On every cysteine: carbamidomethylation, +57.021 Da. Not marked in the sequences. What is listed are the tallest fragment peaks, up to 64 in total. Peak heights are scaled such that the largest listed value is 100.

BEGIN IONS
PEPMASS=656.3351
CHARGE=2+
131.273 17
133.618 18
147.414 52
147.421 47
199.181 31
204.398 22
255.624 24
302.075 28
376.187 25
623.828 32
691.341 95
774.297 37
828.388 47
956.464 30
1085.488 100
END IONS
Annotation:
1085.488  y9
691.341  y6
828.388  y7
199.181  a2
956.464  y8
376.187  y3
Sequence: IIEQHSLDSNR
Assignment confidence: almost certain, 99%
Competing matches: none found
PTMs: none
Elemental formula: C54H90N18O20
Mass error: -1.7 ppm
Backbone bonds with an ion: 5 of 10
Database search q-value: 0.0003
From protein: Uncharacterized protein LOC113495594 (LOC113495594, A0A7E5VPG3)
Residues: 198-208
Organism: Trichoplusia ni
Observed mass: 1310.656 Da
Order taken from the database: S6-D8, S9-R11

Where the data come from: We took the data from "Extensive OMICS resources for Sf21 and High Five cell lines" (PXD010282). The study covers Spodoptera frugiperda and Trichoplusia ni. Sample conditions: strain: High Five; material: cells; extract: tryptic peptides, high pH reversed-phase prefractionated; method: MaxQuant Andromeda peak list, HCD FTMS. Cleaved with trypsin. Where isotope peaks gave a fragment's charge, it was converted to its singly charged m/z.